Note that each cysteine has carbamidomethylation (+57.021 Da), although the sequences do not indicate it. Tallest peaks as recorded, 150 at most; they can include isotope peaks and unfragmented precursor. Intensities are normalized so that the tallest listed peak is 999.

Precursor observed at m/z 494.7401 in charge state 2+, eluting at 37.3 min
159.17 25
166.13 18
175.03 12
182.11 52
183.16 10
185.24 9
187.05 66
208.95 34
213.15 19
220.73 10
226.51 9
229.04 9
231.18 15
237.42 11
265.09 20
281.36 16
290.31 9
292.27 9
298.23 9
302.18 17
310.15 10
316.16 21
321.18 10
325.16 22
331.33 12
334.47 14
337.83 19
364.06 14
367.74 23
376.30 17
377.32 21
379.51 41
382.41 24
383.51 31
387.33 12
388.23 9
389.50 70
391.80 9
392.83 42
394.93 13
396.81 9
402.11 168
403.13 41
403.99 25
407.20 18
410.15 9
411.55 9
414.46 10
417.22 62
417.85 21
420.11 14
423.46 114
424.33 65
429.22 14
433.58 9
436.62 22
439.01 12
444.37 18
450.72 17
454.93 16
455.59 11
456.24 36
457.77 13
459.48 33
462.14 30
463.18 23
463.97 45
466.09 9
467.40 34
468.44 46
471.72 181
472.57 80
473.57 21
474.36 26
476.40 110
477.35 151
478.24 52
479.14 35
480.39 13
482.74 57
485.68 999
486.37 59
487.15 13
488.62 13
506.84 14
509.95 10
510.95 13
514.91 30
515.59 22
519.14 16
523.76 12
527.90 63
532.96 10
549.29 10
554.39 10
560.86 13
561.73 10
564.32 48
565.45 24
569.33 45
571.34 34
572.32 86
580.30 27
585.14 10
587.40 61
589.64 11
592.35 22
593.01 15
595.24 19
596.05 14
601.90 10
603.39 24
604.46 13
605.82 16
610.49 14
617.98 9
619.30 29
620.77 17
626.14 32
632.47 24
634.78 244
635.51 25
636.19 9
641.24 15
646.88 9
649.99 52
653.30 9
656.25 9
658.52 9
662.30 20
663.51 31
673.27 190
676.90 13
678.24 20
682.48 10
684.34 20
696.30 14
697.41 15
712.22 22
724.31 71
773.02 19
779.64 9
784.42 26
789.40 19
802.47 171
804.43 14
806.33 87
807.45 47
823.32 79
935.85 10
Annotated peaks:
m/z 159.17: a2+
m/z 187.05: b2+
m/z 265.09: y2+
m/z 316.16: b3+
m/z 402.11: y3+
m/z 403.13: y3+ 13C
m/z 417.22: b4+
m/z 456.24: b5-H2O+
m/z 485.68: precursor-H2O++
m/z 569.33: b6-H2O+
m/z 572.32: y5+
m/z 587.40: b6+
m/z 673.27: y6+
m/z 724.31: b7+
m/z 784.42: y7-H2O+
m/z 802.47: y7+
m/z 823.32: b8+
Best candidate: GEETGLHVF
Chance of being right: 0.99
PTMs: none
Monoisotopic mass: 987.4662 Da
Cleavages seen: 6 of 8
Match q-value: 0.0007
Cleavage: one end was not made by the enzyme

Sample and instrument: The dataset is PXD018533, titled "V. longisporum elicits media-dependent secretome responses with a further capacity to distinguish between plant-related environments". Taxon: Verticillium longisporum. Conditions of this sample: strain: Vl43; material: culture supernatant (exoproteome); medium: simulated xylem medium; time: 4 days in test medium after 4 days pre-culture. Protease for the digest: trypsin. Instrument = LTQ Orbitrap Velos; fragmentation = CID. MS2 resolution: low (0.5 m/z tolerance).